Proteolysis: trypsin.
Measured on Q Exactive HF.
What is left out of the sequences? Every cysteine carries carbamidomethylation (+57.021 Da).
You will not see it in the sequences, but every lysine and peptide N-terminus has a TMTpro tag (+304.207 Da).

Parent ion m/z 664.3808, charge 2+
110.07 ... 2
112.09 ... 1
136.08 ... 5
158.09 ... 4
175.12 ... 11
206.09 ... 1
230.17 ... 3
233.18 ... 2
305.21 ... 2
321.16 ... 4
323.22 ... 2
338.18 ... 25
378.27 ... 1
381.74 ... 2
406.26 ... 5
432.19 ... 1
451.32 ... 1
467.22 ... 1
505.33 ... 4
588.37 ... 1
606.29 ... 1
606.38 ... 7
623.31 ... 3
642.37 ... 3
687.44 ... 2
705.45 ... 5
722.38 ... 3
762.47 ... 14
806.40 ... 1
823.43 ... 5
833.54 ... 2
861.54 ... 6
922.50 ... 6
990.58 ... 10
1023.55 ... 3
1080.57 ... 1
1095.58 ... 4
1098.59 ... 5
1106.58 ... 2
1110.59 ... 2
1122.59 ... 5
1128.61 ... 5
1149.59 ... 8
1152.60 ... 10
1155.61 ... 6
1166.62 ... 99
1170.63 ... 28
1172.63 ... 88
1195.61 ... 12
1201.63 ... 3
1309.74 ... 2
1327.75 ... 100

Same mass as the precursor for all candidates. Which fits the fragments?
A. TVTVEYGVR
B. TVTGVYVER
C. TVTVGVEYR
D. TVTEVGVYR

Result: C, TVTVGVEYR. Matching the b and y ions to the spectrum gives 9 for A, 8 for B, 14 for C and 9 for D.

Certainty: very strong, 99%
Fragment assignments: 112.09 imm R-NH3 | 136.08 imm Y | 158.09 y1-NH3 | 175.12 y1 | 305.21 tag ion | 321.16 y2-NH3 | 338.18 y2 | 378.27 a1 | 406.26 b1 | 467.22 y3 | 505.33 b2 | 588.37 b3-H2O | 606.29 y5-NH3 | 606.38 b3 | 623.31 y5 | 687.44 b4-H2O | 705.45 b4 | 722.38 y6 | 762.47 b5 | 806.40 y7-NH3 | 823.43 y7 | 833.54 a6 | 861.54 b6 | 922.50 y8 | 990.58 b7 | 1327.75 p